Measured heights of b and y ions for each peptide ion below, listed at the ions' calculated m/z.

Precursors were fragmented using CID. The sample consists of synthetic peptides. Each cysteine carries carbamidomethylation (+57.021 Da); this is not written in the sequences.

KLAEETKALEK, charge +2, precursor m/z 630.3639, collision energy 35
242.186 ... 7 <b2>; 276.155 ... 7 <y2>; 313.223 ... 6 <b3>; 389.239 ... 8 <y3>; 409.735 ... 1 <y7²⁺>; 442.266 ... 9 <b4>;
460.277 ... 17 <y4>; 474.256 ... 5 <y8²⁺>; 492.790 ... 5 <b9²⁺>; 509.774 ... 25 <y9²⁺>; 557.311 ... 21 <b10²⁺>; 566.316 ... 100 <y10²⁺>;
571.309 ... 11 <b5>; 588.372 ... 8 <y5>; 672.356 ... 10 <b6>; 689.419 ... 20 <y6>; 800.451 ... 17 <b7>; 818.462 ... 23 <y7>;
871.488 ... 7 <b8>; 947.504 ... 22 <y8>; 984.572 ... 21 <b9>; 1018.542 ... 74 <y9>; 1113.615 ... 28 <b10>; 1131.626 ... 35 <y10>

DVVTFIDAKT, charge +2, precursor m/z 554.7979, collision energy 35
215.103 ... 48 <b2>; 248.160 ... 16 <y2>; 274.158 ... 6 <y5²⁺>; 314.171 ... 33 <b3>; 319.198 ... 10 <y3>; 347.692 ... 6 <y6²⁺>;
398.216 ... 56 <y7²⁺>; 415.219 ... 21 <b4>; 434.225 ... 100 <y4>; 447.750 ... 45 <y8²⁺>; 495.269 ... 76 <b9²⁺>; 497.284 ... 34 <y9²⁺>;
547.309 ... 44 <y5>; 562.287 ... 11 <b5>; 675.371 ... 64 <b6>; 694.377 ... 40 <y6>; 790.398 ... 10 <b7>; 795.425 ... 79 <y7>;
861.435 ... 53 <b8>; 894.493 ... 63 <y8>; 989.530 ... 92 <b9>

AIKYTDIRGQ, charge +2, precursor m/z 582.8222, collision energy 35
185.128 ... 2 <b2>; 289.171 ... 1 <b5²⁺>; 294.659 ... 1 <y5²⁺>; 313.223 ... 5 <b3>; 360.199 ... 5 <y3>; 426.714 ... 6 <y7²⁺>;
473.283 ... 73 <y4>; 476.287 ... 24 <b4>; 481.277 ... 18 <b8²⁺>; 490.762 ... 100 <y8²⁺>; 509.788 ... 7 <b9²⁺>; 547.304 ... 22 <y9²⁺>;
577.334 ... 3 <b5>; 588.310 ... 3 <y5>; 689.358 ... 44 <y6>; 692.361 ... 38 <b6>; 805.445 ... 3 <b7>; 852.421 ... 86 <y7>;
961.547 ... 2 <b8>; 980.516 ... 13 <y8>; 1018.568 ... 1 <b9>

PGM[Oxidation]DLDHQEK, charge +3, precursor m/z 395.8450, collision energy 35
147.113 ... 14 <y1>; 155.081 ... 9 <b2>; 271.140 ... 100 <y4²⁺>; 302.117 ... 5 <b3>; 328.654 ... 9 <y5²⁺>; 385.196 ... 91 <y6²⁺>;
404.214 ... 9 <y3>; 417.144 ... 73 <b4>; 442.709 ... 9 <y7²⁺>; 455.690 ... 23 <b8²⁺>; 516.227 ... 18 <y8²⁺>; 520.211 ... 32 <b9²⁺>;
530.228 ... 32 <b5>; 541.273 ... 23 <y4>; 544.737 ... 64 <y9²⁺>; 645.255 ... 23 <b6>; 656.300 ... 14 <y5>

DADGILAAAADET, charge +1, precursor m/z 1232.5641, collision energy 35
577.246 ... 3 <y6>; 585.288 ... 3 <b6>; 648.284 ... 7 <y7>; 656.325 ... 13 <b7>; 727.362 ... 30 <b8>; 761.368 ... 7 <y8>;
798.399 ... 53 <b9>; 869.436 ... 51 <b10>; 931.473 ... 1 <y10>; 984.463 ... 27 <b11>; 1046.500 ... 1 <y11>; 1113.506 ... 100 <b12>

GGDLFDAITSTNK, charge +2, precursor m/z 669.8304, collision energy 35
230.077 ... 5 <b3>; 261.156 ... 8 <y2>; 332.187 ... 3 <y6²⁺>; 343.161 ... 14 <b4>; 362.203 ... 15 <y3>; 449.235 ... 55 <y4>;
490.230 ... 28 <b5>; 498.753 ... 2 <y9²⁺>; 550.283 ... 100 <y5>; 555.295 ... 9 <y10²⁺>; 605.257 ... 17 <b6>; 612.809 ... 5 <y11²⁺>;
641.320 ... 29 <y12²⁺>; 663.367 ... 19 <y6>; 676.294 ... 36 <b7>; 734.404 ... 29 <y7>; 789.378 ... 70 <b8>; 849.431 ... 83 <y8>;
890.425 ... 46 <b9>; 977.457 ... 10 <b10>; 996.500 ... 69 <y9>; 1078.505 ... 5 <b11>; 1109.584 ... 4 <y10>; 1192.548 ... 3 <b12>

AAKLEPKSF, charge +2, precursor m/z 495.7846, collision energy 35
166.086 ... 10 <y1>; 253.118 ... 31 <y2>; 271.176 ... 8 <b3>; 360.700 ... 1 <y6²⁺>; 369.729 ... 15 <b7²⁺>; 381.213 ... 6 <y3>;
384.261 ... 30 <b4>; 413.245 ... 27 <b8²⁺>; 424.747 ... 72 <y7²⁺>; 460.266 ... 23 <y8²⁺>; 478.266 ... 100 <y4>; 513.303 ... 69 <b5>;
607.309 ... 22 <y5>; 610.356 ... 4 <b6>; 720.393 ... 42 <y6>; 738.451 ... 53 <b7>; 825.483 ... 2 <b8>; 848.488 ... 6 <y7>

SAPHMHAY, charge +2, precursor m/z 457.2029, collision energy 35
159.076 ... 2 <b2>; 182.081 ... 5 <y1>; 253.118 ... 4 <y2>; 329.642 ... 2 <y5²⁺>; 331.147 ... 2 <b6²⁺>; 366.666 ... 11 <b7²⁺>;
378.168 ... 100 <y6²⁺>; 390.177 ... 1 <y3>; 393.188 ... 2 <b4>; 413.687 ... 2 <y7²⁺>; 521.218 ... 3 <y4>; 658.277 ... 3 <y5>;
661.287 ... 5 <b6>; 732.325 ... 3 <b7>; 755.329 ... 10 <y6>